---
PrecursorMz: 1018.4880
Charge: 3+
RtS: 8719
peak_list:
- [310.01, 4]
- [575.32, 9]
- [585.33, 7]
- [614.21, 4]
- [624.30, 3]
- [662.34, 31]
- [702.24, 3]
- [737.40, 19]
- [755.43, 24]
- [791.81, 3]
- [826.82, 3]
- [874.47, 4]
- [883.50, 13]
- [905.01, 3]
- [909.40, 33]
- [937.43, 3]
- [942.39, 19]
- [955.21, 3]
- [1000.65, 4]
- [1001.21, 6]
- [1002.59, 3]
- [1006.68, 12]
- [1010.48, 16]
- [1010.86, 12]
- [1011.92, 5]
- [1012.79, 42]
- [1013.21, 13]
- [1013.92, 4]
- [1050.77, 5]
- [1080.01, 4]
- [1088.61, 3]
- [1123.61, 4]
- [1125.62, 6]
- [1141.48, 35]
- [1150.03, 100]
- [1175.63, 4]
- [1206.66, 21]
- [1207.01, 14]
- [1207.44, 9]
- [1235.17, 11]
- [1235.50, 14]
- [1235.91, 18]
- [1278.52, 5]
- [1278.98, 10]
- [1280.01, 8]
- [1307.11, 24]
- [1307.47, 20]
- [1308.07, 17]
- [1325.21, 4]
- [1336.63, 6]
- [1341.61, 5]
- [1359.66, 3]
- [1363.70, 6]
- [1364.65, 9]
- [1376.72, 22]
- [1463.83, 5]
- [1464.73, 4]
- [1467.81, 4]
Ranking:
1. DIVLGSGIQPGDTITTGSDGHVQWMTPDR, fairly confident, 90%
Modified residues: none
Molecular formula: C130H205N37O46S
Matched intensity: 52%
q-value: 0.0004
Protein match: FecR protein domain-containing protein (dsmv_3040, S7TK79)
Residues: 72-100
Protein's organism: Desulfococcus multivorans
Neutral mass: 3052.442 Da
Matched peaks: y11 = 1341.61, y21^2+ = 1150.03, y22^2+ = 1206.66, y23^2+ = 1235.17, y24^2+ = 1278.98, y25^2+ = 1307.11, y26^2+ = 1363.70, y26^3+ = 909.40, b6 = 585.33, b8 = 755.43, b9 = 883.50, b15 = 1467.81, b7-H2O = 624.30, b8-H2O = 737.40, b21-H2O^2+ = 1002.59, b26-H2O^2+ = 1325.21, y21-H2O^2+ or y21-NH3^2+ = 1141.48, prec-H2O^3+ = 1012.79

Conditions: The sample material stems from Desulfococcus multivorans DSM 2059. Sample details: strain: 1be1 (DSM 2059); material: cells; extract: whole-cell lysate, tryptic digest (soluble proteins, shotgun). Protease used: trypsin. Instrument used: Bruker Daltonics amaZon series. Low-resolution MS/MS; allow 0.5 m/z on fragment masses.